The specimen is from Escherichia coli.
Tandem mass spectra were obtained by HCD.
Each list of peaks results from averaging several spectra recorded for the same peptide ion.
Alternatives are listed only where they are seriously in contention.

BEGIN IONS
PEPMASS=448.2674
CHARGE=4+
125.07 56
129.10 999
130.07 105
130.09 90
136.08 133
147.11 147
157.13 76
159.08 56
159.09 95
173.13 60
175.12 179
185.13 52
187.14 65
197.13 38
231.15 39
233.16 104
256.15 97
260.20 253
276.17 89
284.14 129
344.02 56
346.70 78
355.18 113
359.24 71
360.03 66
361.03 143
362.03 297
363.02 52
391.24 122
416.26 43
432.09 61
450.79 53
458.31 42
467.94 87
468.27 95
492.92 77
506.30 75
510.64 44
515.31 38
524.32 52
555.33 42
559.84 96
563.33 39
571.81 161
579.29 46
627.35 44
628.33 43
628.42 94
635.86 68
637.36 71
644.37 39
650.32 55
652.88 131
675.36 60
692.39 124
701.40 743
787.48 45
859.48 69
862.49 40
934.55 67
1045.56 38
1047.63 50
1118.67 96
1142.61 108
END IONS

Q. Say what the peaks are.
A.
147.11 → y1+
260.20 → y2+
787.48 → y6+
934.55 → y7+
1047.63 → y8+
524.32 → y8++
1118.67 → y9+
559.84 → y9++
652.88 → y10++
701.40 → y11++
467.94 → y11+++
510.64 → y12+++
129.10 → y1-H2O+
130.09 → y1-NH3+
692.39 → y11-H2O++
233.16 → a2+
355.18 → int. PWA
159.09 → imm W
468.27 → y11+++ M+1

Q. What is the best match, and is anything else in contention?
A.
1. LFKPWALFKRQDLK - very high